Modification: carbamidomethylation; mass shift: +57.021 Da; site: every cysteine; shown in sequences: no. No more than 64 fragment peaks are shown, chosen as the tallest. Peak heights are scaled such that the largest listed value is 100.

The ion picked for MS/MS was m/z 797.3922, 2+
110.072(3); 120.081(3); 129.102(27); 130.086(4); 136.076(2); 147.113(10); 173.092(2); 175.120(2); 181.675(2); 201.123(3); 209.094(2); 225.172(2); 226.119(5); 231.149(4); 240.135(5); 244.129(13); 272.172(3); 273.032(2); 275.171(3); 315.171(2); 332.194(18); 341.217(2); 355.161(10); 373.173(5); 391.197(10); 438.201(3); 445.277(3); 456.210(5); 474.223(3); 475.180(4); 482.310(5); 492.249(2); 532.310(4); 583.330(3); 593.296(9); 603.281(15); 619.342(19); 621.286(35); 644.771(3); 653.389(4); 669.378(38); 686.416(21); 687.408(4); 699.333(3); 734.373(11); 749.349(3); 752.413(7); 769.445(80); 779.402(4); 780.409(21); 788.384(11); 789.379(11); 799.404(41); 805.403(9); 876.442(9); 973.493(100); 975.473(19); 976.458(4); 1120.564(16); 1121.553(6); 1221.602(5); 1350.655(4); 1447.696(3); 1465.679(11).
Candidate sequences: {"KDETFPAADSSIGQK": 0.99}
Modified residues: none | Molecular formula: C68H108N18O26 | Monoisotopic mass: 1592.7682 Da | Matched intensity: 55% | Cleavages seen: 14 of 14 | Protein match: Calpain-13 (CAPN13, Q6MZZ7) | Protein positions: 36-50 | Organism: Homo sapiens | Order not shown by the fragments: none
Fragment annotation: immonium F 120.08, y1-18 129.10, y1-17 130.09, y1 147.11, int(SI) 201.12, b2-18 226.12, int(PAA) 240.14, b2 244.13, y2 275.17, y3-17 315.17, y3 332.19, b3-18 355.16, b3 373.17, y4 445.28, b4-18 456.21, b4 474.22, y5 532.31, a5 593.30, b5-18 603.28, y6 619.34, b5 621.29, y7 734.37, prec-18(2+) 788.38, b7 789.38, y8 805.40, y9 876.44, y10 973.49, y11 1120.56, y12 1221.60, y13 1350.66, y14 1465.68

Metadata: Species of origin: Homo sapiens. Fragmentation by HCD.